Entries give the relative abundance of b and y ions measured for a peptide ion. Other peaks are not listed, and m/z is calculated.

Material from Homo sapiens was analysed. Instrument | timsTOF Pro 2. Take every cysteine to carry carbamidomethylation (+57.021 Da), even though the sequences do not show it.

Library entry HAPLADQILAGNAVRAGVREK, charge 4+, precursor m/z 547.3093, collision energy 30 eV
266.166 16 y_4(2+)
303.156 16 b_6(2+)
367.185 17 b_7(2+)
419.240 11 b_4
423.727 2 b_8(2+)
432.257 13 y_3
480.269 15 b_9(2+)
490.277 49 b_5
493.299 7 y_9(2+)
550.320 9 y_10(2+)
578.831 74 y_11(2+)
588.346 3 y_5
605.304 13 b_6
614.349 100 y_12(2+)
659.383 4 y_6
670.891 65 y_13(2+)
727.434 35 y_14(2+)
733.363 41 b_7
764.423 6 b_15(2+)
815.485 10 y_7
828.452 12 b_17(2+)
846.447 13 b_8
848.976 9 y_16(2+)
884.495 10 y_17(2+)

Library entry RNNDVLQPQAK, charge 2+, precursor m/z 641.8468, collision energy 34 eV
385.194 75 b_3
443.261 100 y_4
500.221 25 b_4
599.290 65 b_5
684.404 54 y_6
712.374 80 b_6
783.472 46 y_7
840.432 97 b_7
1065.544 40 b_9
1136.581 46 b_10

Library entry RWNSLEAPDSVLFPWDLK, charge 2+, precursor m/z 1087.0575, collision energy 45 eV
260.197 81 y_2
375.224 60 y_3
657.347 50 b_5
658.356 63 y_5
786.389 45 b_6
805.424 100 y_6
1104.609 36 y_9
1219.636 74 y_10
1255.607 47 b_11
1316.688 68 y_11
1368.691 21 b_12
1387.726 67 y_12
1515.759 63 b_13
1516.768 43 y_13